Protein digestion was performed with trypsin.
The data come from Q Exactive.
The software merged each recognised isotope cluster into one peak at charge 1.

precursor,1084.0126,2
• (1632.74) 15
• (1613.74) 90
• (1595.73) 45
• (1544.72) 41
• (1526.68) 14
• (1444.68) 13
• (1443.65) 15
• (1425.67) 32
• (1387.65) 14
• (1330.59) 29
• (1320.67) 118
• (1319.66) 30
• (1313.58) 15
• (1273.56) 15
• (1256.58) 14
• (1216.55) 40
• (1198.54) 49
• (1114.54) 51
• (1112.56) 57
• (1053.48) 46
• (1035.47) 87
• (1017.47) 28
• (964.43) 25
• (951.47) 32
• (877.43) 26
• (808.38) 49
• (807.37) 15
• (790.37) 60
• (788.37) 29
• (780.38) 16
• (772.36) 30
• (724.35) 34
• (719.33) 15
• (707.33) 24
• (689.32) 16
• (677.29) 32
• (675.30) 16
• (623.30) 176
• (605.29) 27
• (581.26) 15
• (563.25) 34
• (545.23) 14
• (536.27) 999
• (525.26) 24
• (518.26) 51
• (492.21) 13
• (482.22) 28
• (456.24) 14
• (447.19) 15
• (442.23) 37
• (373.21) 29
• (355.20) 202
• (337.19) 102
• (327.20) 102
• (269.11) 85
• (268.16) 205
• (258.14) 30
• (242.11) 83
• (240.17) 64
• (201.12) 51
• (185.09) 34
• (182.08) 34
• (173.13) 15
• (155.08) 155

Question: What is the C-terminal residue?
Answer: The residue is tyrosine (Y).

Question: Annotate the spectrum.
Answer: 182.08 (y(1)), 269.11 (y(2)), 536.27 (y(5)), 623.30 (y(6)), 724.35 (y(7)), 951.47 (y(10)), 1114.54 (y(11)), 581.26 (b(6)), 808.38 (b(9)), 1053.48 (b(12)), 1216.55 (b(13)), 1273.56 (b(14)), 1330.59 (b(15)), 1443.65 (b(16)), 1544.72 (b(17)), 518.26 (y(5)-H2O), 605.29 (y(6)-H2O), 185.09 (b(2)-H2O), 492.21 (b(5)-H2O), 563.25 (b(6)-H2O), 677.29 (b(8)-H2O), 790.37 (b(9)-H2O), 964.43 (b(11)-H2O), 1035.47 (b(12)-H2O), 1198.54 (b(13)-H2O), 1425.67 (b(16)-H2O), 1526.68 (b(17)-H2O), 1613.74 (b(18)-H2O), 780.38 (a(9)), 155.08 (int PG), 173.13 (int LS-CO), 201.12 (int LS), 242.11 (int SPG), 258.14 (int GLS), 268.16 (int PGL), 355.20 (int SPGL)

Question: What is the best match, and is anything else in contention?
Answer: TTSGYAGGLSSAYGGLTSPGLSY
How sure: very high, 99%
Alternative assignments: none in contention

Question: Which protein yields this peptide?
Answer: Keratin, type II cytoskeletal 8 (KRT8, P05787), residues 415 to 437.

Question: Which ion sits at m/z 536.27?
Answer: m/z 536.27 is assigned as y(5), that is, the last 5 residues (PGLSY), charge 1+.